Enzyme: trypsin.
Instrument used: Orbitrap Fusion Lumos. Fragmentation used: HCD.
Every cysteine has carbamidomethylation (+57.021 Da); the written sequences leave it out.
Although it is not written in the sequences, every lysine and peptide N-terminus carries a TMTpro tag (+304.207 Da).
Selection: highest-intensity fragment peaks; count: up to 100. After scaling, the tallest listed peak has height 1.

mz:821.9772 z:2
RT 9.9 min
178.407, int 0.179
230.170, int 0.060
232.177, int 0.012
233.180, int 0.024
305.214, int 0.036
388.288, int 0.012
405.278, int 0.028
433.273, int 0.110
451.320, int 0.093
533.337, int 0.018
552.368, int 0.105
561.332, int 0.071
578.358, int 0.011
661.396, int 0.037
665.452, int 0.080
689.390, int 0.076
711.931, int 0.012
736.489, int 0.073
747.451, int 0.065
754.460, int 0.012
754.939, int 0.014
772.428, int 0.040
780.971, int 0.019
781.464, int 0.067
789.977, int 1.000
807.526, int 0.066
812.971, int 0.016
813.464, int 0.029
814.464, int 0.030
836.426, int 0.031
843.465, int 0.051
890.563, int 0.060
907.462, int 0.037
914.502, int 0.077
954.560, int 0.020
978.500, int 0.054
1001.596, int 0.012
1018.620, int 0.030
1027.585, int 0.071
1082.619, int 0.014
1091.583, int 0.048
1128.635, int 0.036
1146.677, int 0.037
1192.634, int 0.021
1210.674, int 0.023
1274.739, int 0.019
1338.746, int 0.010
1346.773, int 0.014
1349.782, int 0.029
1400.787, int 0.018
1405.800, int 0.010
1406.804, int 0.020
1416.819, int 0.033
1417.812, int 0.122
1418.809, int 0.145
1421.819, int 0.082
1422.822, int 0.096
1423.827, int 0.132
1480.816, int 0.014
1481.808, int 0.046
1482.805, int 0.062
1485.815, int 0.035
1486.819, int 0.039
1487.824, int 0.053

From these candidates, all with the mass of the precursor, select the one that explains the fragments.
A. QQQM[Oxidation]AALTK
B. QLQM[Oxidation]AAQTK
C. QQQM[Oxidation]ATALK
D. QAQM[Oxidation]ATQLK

Answer: A
b and y ions matched to peaks: 16 for A, 6 for B, 12 for C and 4 for D.

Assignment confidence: 99%
Fragment assignments:
* 451.320 = y1
* 552.368 = y2
* 665.452 = y3
* 736.489 = y4
* 807.526 = y5
* 954.560 = y6
* 1082.619 = y7
* 1210.674 = y8
* 433.273 = b1
* 561.332 = b2
* 689.390 = b3
* 836.426 = b4
* 907.462 = b5
* 978.500 = b6
* 1091.583 = b7
* 1192.634 = b8
* 890.563 = y6-CH4SO
* 1018.620 = y7-CH4SO
* 1146.677 = y8-CH4SO
* 772.428 = b4-CH4SO
* 843.465 = b5-CH4SO
* 914.502 = b6-CH4SO
* 1027.585 = b7-CH4SO
* 1128.635 = b8-CH4SO
* 405.278 = a1
* 533.337 = a2
* 661.396 = a3
* 789.977 = prec-CH4SO++
* 812.971 = prec-H2O++
* 813.464 = prec-NH3++
* 305.214 = whole tag